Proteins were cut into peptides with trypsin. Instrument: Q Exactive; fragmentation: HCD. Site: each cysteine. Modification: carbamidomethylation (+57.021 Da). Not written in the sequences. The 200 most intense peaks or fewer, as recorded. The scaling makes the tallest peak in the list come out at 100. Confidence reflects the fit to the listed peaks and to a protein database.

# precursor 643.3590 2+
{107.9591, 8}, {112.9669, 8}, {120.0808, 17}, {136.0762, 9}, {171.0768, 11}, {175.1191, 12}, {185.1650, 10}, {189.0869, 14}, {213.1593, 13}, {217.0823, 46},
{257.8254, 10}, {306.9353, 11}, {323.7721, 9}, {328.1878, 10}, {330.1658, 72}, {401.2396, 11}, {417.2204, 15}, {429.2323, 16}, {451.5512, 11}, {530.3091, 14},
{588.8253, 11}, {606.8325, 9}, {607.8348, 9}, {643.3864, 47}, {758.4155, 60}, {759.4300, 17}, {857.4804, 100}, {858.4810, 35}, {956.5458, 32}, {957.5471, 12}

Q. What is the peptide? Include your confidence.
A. TDLVVDLLNQR
Confidence: near certain
Close rivals: n/a

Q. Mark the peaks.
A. y1 (175.12), y3 (417.22), y4 (530.31), y6 (758.42), y7 (857.48), y8 (956.55), b2 (217.08), b3 (330.17), b4 (429.23), a2 (189.09), a4 (401.24), LV-CO internal (185.17), LV internal (213.16), DLV internal (328.19), y7 isotope (858.48), y8 isotope (957.55)